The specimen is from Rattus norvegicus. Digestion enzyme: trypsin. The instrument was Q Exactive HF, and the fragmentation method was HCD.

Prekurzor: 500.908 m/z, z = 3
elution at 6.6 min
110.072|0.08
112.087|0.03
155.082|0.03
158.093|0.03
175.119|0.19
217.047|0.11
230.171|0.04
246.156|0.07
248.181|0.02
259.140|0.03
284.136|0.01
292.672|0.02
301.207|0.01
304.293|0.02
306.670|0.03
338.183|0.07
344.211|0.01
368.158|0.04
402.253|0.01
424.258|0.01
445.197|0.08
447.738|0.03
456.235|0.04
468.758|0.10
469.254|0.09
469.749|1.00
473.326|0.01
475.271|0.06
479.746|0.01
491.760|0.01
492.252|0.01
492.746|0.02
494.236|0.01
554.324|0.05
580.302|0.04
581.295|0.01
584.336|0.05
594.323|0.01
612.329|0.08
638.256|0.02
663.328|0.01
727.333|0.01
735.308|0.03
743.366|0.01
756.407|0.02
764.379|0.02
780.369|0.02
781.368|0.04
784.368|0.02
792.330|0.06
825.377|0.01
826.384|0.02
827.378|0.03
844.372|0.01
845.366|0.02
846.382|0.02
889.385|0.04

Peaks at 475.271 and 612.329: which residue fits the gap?
They sit 137.058 apart, and that matches histidine (H) (residue mass 137.059).

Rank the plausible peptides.
  [+229.1629]-SASHPGPC[+57.0215]SSER: 99%

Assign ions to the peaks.
y1 (175.119), y5 (638.256), y6 (735.308), y6²⁺ (368.158), y7 (792.330), y8 (889.385), y8²⁺ (445.197), b3 (475.271), b4 (612.329), b4²⁺ (306.670), y1-NH3 (158.093), b4-H2O (594.323), a4 (584.336), Imm-H (110.072), Imm-R-NH3 (112.087), cleaved tag (230.171)

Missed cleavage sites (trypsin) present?
Zero.